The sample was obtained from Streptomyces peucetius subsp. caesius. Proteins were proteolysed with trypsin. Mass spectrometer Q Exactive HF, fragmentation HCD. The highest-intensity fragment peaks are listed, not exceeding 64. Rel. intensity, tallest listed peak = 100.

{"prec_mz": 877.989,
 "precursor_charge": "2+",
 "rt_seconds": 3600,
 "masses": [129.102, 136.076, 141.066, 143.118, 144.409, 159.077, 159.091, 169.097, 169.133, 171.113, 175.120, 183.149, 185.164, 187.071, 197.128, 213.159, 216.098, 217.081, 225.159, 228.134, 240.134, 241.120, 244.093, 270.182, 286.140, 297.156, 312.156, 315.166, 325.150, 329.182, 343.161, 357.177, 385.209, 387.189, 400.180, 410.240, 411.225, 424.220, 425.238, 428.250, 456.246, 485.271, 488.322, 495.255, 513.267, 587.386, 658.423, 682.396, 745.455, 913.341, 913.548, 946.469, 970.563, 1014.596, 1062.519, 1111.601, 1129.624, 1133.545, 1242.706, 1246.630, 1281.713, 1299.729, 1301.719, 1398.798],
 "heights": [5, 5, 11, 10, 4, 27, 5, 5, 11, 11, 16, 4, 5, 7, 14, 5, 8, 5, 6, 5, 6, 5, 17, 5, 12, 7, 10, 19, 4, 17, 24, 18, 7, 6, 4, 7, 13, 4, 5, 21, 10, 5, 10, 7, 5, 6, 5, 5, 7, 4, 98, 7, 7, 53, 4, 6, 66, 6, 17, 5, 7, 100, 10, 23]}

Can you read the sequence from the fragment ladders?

The uncharged mass of the precursor at m/z 877.989 (2+) is 1753.963 Da.

Start at 19.018 (water plus a proton) and follow the y series from the C-terminus:
y1 175.120: +156.102 = R
y 488.322: +313.202 = an unassigned stretch
y 587.386: +99.064 = V
y 658.423: +71.037 = A
y 745.455: +87.032 = S
y 913.548: +168.093 = possibly A + P
y 1014.596: +101.048 = T
y 1129.624: +115.028 = D
y 1242.706: +113.082 = L/I
y 1299.729: +57.023 = G
y 1398.798: +99.069 = V
Whole peptide (MH+) minus the last y ion: 356.17 = an unassigned stretch

Reading from the N-terminal end, the b series starts at a proton (1.007):
b2 171.113: +170.106 = possibly A + V, or G + L/I
b3 286.140: +115.027 = possibly D
b4 357.177: +71.037 = A
b5 456.246: +99.069 = V
b6 513.267: +57.021 = G

These steps get as far as <gap 170.106><gap 115.027>AVGLDT<gap 168.093>SAV<gap 313.202>R, leaving the gaps open. Any L could be I.

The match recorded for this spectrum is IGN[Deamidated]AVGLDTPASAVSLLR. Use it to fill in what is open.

IG accounts for the 170.106 gap (calc. 170.106).
N[Deamidated] accounts for the 115.027 gap (calc. 115.027).
PA accounts for the 168.093 gap (calc. 168.090).
SLL accounts for the 313.202 gap (calc. 313.200).
Whole peptide: calculated 1753.957 Da, measured 1753.963.

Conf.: confident, 98%
Identified fragments:
y13	1299.729
y9	913.548
y11	1129.624
y10	1014.596
internal AS	159.077
internal GN[Deamidated]AV	343.161
y14	1398.798
a5	428.250
b4	357.177
a4	329.182
y12	1242.706
internal GN[Deamidated]A	244.093
y1	175.120
b3	286.140
b2	171.113
internal AS-H2O	141.066
a2	143.118
b5	456.246
y4	488.322
y7	745.455
internal N[Deamidated]A	187.071
b6-H2O	495.255
internal VGLD	385.209
y13-H2O	1281.713
internal GLDT	387.189
y5	587.386
a6	485.271
internal VGL	270.182
internal AVG	228.134
y6	658.423
b6	513.267
internal PA	169.097
internal DT	217.081